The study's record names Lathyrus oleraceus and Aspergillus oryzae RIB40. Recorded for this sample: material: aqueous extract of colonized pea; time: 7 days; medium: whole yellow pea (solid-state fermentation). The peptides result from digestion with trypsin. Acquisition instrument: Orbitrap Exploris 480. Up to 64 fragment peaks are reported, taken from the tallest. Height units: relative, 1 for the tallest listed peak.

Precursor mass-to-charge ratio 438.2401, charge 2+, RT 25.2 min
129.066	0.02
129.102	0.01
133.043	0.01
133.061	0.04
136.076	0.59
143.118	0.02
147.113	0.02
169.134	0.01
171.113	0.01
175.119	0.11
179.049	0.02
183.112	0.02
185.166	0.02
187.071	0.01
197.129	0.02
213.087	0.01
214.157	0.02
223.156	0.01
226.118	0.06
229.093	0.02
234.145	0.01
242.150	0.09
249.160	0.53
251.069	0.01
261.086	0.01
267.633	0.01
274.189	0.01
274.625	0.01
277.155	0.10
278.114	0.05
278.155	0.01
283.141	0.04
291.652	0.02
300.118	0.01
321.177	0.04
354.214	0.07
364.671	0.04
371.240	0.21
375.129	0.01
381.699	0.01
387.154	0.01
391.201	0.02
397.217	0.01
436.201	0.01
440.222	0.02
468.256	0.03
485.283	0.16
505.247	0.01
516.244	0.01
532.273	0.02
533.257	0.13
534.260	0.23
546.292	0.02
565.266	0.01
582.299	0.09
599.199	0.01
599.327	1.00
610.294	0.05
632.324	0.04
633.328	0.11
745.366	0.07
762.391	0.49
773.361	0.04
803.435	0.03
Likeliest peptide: LYNNPVR
ID confidence: 99%
PTMs: none
Calculated monoisotopic mass: 874.4661 Da
Matched intensity: 72%
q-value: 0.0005
Organism: Aspergillus oryzae
Precursor neutral mass: 874.466 Da
Annotation:
ion	m/z
Y immonium	136.08
int PV-28	169.13
y1	175.12
int PV	197.13
int NN	229.09
a2	249.16
y2	274.19
b2	277.16
int YN	278.11
y5-17^2	291.65
y3-17	354.21
y3	371.24
y6^2	381.70
b3	391.20
y4-17	468.26
y4	485.28
b4	505.25
y5-17	582.30
y5	599.33
y6-17	745.37
y6	762.39